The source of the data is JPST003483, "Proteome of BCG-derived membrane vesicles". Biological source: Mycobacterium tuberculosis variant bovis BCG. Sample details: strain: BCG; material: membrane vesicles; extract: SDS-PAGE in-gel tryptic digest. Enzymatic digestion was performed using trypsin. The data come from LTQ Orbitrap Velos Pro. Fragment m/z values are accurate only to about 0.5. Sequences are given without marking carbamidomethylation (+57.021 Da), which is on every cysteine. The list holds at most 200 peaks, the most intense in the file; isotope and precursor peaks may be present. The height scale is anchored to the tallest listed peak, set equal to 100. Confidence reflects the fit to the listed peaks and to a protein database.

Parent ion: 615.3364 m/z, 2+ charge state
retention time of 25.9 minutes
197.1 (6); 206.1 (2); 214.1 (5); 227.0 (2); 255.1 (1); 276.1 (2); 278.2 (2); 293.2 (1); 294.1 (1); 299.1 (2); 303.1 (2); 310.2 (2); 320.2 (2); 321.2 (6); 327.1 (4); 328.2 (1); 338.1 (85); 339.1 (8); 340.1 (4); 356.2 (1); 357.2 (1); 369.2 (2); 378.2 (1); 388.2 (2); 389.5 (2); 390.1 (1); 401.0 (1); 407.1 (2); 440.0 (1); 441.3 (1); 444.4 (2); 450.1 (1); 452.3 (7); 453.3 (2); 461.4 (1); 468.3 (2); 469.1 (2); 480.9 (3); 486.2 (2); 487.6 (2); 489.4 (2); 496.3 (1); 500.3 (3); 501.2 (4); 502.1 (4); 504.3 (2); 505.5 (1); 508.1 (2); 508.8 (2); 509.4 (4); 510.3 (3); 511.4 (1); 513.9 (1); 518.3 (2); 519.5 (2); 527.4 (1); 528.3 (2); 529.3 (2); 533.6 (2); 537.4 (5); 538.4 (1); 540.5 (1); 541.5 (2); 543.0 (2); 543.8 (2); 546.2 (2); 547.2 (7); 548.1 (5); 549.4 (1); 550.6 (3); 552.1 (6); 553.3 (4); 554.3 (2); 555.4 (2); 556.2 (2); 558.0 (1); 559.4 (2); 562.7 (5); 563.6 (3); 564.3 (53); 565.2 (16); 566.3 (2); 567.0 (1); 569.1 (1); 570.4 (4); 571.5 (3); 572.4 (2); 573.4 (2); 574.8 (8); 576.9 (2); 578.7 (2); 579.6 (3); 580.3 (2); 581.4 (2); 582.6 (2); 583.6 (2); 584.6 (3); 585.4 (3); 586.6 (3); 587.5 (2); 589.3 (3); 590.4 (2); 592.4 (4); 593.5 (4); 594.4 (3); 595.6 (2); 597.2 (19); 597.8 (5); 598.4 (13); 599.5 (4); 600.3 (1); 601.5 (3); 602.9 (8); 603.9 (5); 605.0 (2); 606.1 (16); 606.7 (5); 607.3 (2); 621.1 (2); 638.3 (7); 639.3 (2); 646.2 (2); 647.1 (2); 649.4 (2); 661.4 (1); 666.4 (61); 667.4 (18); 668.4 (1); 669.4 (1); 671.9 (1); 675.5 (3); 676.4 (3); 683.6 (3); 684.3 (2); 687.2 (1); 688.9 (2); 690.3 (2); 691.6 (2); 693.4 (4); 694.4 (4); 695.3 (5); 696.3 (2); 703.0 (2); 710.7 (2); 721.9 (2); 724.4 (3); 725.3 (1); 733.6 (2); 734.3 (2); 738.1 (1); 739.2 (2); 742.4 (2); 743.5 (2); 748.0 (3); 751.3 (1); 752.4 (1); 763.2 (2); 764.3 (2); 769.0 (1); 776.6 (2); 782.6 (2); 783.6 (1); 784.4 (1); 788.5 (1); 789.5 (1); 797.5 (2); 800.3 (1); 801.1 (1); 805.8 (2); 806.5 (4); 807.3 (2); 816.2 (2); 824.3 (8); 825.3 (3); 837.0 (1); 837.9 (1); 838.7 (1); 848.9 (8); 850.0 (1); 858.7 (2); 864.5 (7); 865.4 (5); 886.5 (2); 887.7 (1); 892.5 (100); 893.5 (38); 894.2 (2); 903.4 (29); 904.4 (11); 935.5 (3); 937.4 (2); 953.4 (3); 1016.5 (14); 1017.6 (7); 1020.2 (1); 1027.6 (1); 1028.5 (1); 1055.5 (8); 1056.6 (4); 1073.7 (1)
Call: GRLPLEPEYR
Chance of being right: 0.99
Modified residues: none; Calculated monoisotopic mass: 1228.6564 Da; Precursor mass error: +1.5 ppm; Bond coverage: 5 of 9; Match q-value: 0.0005; Precursor neutral mass: 1228.658 Da; Stretches of unproven order: G1-R2, P4-E6, P7-E8
What each peak is:
| m/z | ion |
|---|---|
| 197.1 | b2-NH3 |
| 214.1 | b2 |
| 321.2 | y2-NH3 |
| 327.1 | b3 |
| 338.1 | y2 |
| 547.2 | y4-NH3 |
| 564.3 | y4 |
| 565.2 | y4 isotope |
| 606.1 | prec-H2O 2+ |
| 649.4 | b6-NH3 |
| 666.4 | b6 |
| 667.4 | b6 isotope |
| 892.5 | b8 |
| 893.5 | b8 isotope |
| 903.4 | y7 |
| 904.4 | y7 isotope |
| 1016.5 | y8 |
| 1017.6 | y8 isotope |
| 1055.5 | b9 |
| 1056.6 | b9 isotope |